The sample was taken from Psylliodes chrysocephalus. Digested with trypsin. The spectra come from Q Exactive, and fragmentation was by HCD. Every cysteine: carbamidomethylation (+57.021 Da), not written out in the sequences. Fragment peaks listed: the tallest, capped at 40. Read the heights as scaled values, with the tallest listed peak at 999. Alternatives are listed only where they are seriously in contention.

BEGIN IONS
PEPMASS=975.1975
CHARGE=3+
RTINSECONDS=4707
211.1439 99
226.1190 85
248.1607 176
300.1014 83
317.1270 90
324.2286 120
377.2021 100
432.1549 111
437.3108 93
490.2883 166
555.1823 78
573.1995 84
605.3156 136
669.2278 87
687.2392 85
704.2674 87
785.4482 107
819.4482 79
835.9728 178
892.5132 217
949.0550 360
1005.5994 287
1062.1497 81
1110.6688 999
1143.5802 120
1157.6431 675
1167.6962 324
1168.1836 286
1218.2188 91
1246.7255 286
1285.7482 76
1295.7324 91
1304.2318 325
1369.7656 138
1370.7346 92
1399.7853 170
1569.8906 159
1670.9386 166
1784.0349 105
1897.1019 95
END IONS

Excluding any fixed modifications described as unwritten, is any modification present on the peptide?
No.

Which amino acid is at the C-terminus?
Lysine, symbol K.

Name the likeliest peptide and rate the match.
ANMDGTNPIILLTGINKPGALTIDIETK
Reliability: 0.99

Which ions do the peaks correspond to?
PI internal at 211.1439; PGA internal at 226.1190; y2 at 248.1607; b3-NH3 at 300.1014; b3 at 317.1270; PII internal at 324.2286; y3 at 377.2021; b4 at 432.1549; PIIL internal at 437.3108; y4 at 490.2883; b6-NH3 at 573.1995; y5 at 605.3156; b7-NH3 at 687.2392; b7 at 704.2674; y15^2 at 785.4482; y7 at 819.4482; y16^2 at 835.9728; y17^2 at 892.5132; y18^2 at 949.0550; y19^2 at 1005.5994; y20^2 at 1062.1497; y21^2 at 1110.6688; y11 at 1157.6431; y22^2 at 1167.6962; y23^2 at 1218.2188; y24^2 at 1246.7255; y12 at 1285.7482; y25-NH3^2 at 1295.7324; y25^2 at 1304.2318; y26^2 at 1369.7656; y13 at 1399.7853; y15 at 1569.8906; y16 at 1670.9386; y17 at 1784.0349; y18 at 1897.1019